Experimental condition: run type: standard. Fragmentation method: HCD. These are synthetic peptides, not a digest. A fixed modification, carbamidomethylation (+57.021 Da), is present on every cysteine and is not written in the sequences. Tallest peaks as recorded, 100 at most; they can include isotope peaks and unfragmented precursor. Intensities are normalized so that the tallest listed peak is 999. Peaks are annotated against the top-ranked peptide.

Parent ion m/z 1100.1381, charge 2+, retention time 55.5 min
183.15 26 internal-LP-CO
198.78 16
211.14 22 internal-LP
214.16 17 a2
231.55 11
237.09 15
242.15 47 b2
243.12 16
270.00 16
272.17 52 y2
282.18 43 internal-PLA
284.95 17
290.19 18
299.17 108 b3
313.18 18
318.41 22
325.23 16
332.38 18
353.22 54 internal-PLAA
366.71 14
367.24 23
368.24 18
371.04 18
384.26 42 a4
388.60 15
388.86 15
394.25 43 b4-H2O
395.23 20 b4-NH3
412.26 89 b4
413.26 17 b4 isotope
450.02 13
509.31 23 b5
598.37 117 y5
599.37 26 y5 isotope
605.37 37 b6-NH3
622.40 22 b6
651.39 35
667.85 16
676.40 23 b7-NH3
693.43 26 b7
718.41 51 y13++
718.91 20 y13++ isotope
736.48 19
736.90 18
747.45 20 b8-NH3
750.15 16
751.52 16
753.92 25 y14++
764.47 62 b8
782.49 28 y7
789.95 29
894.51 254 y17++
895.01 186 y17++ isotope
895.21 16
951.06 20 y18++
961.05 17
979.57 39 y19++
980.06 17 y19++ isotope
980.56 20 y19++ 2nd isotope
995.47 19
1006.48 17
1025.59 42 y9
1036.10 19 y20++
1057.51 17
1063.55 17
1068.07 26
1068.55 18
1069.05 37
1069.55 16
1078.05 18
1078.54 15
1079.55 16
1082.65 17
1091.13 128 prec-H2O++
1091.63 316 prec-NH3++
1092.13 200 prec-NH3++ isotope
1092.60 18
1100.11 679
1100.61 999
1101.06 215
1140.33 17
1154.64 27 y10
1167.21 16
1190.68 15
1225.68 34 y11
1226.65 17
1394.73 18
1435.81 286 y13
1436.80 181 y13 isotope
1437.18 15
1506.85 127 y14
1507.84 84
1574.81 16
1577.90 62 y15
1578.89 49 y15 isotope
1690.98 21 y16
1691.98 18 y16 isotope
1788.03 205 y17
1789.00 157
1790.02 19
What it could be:
* QLGLPLAAPLAEGWALPTKPR, very strong, 99%
Modified residues: none | Chemical formula: C103H167N27O26 | Calculated monoisotopic mass: 2198.2576 Da | Error: +1.9 ppm | Bonds covered: 14 of 20 | Order not shown by the fragments: P9-L10, G13-W14, A15-L16, P17-K19, P20-R21